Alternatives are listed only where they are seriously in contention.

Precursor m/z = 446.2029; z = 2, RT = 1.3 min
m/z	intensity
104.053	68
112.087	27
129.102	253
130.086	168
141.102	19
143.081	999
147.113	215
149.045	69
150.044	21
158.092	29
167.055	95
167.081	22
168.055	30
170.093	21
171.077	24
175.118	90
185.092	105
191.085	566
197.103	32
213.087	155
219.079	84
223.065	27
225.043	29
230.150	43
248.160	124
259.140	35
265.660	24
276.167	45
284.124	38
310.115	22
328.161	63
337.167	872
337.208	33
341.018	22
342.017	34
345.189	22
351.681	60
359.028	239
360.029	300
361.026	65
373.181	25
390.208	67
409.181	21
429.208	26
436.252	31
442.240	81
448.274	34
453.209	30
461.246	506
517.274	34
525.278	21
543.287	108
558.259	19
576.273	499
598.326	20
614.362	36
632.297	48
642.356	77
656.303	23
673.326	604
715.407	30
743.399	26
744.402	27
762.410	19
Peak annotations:
175.118	y1
276.167	y2
390.208	y3
461.246	y4
576.273	y5
673.326	y6
337.167	y6++
219.079	b2
158.092	y1-NH3
259.140	y2-NH3
373.181	y3-NH3
558.259	y5-H2O
656.303	y6-NH3
328.161	y6-H2O++
191.085	a2
185.092	int. PD-CO
213.087	int. PD
284.124	int. PDA
104.053	Imm-M
112.087	Imm-R-NH3
Proposed peptides:
1. SMPDANTR, probability 99%
Mods: none | Molecular formula: C34H58N12O14S | Theoretical neutral mass: 890.3916 Da | Precursor error: -0.4 ppm | Bonds covered: 6 of 7 | Neutral mass: 890.391 Da | Residues the ladder does not order: S1-M2

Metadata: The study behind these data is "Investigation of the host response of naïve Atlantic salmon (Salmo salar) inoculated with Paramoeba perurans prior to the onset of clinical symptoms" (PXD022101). This sample is of Salmo salar origin. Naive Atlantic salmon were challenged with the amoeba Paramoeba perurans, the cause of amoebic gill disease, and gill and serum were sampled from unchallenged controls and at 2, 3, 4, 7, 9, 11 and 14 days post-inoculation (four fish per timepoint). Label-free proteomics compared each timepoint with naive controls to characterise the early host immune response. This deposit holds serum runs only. Sample details: material: blood serum. Proteins were subjected to digestion with trypsin. Setup: Q Exactive, HCD.